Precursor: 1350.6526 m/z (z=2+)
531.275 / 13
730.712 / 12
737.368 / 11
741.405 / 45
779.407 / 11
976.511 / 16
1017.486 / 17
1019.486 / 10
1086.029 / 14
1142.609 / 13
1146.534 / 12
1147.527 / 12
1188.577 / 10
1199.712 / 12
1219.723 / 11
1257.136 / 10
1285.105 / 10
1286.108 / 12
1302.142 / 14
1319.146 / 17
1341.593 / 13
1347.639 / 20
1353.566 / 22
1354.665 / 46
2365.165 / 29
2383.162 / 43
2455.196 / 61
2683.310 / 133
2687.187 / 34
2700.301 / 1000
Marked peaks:
* 531.275 = y5
* 741.405 = y7
* 976.511 = b8
* 1017.486 = y9
* 1146.534 = y10
* 1285.105 = b22^2
* 1354.665 = b11
* 2365.165 = b20-H2O
* 2383.162 = b20
* 2700.301 = prec
Possible sequences:
#1 TLRDIETFYNTSIEEM[Oxidation]PLNVADL (prob. 90%)
Formula: C118H186N28O42S; Mass error: -3.5 ppm; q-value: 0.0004; Protein match: Eukaryotic initiation factor 4A-I (EIF4A1, P60842); Neutral mass: 2699.291 Da; Cleavage: one end was not made by the enzyme

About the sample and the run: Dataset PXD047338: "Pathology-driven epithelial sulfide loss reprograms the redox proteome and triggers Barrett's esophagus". Origin (species): Homo sapiens. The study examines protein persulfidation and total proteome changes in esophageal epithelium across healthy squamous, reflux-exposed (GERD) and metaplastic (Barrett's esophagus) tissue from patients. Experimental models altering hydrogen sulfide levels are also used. Sample details: material: esophageal biopsy. For digestion, trypsin was used. MS/MS acquired on timsTOF Pro 2.